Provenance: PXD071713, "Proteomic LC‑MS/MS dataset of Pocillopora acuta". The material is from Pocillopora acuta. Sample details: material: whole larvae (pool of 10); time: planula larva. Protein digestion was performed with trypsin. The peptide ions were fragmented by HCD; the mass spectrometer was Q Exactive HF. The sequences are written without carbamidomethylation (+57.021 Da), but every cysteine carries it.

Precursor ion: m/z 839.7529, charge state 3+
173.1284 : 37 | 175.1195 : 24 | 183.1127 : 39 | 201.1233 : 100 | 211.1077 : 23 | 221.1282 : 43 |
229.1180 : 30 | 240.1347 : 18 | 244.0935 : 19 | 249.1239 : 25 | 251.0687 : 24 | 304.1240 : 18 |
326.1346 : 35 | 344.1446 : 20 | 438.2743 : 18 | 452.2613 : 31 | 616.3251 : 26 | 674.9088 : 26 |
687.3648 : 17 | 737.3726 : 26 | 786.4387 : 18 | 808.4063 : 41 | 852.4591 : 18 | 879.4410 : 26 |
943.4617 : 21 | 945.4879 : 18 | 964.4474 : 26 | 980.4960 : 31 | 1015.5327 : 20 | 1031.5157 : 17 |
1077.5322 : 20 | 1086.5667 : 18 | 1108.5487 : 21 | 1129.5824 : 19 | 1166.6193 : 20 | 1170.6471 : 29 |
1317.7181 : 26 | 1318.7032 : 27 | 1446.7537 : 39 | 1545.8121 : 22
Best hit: EVDINENGTVEFTEFLEIYKK
ID confidence: 0.90
Theoretical neutral mass: 2516.2323 Da
Error: +1.8 ppm
Share of listed intensity explained: 33%
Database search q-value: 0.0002
Precursor neutral mass: 2516.237 Da
Stretches of unproven order: E1-V2, I4-N7, G8-T9, T13-I18, Y19-K21
Peak labels: 438.27 is y3, 1170.65 is y9, 1317.72 is y10, 1446.75 is y11, 1545.81 is y12, 852.46 is y14 2+, 229.12 is b2, 344.14 is b3, 211.11 is b2-H2O, 326.13 is b3-H2O, 201.12 is a2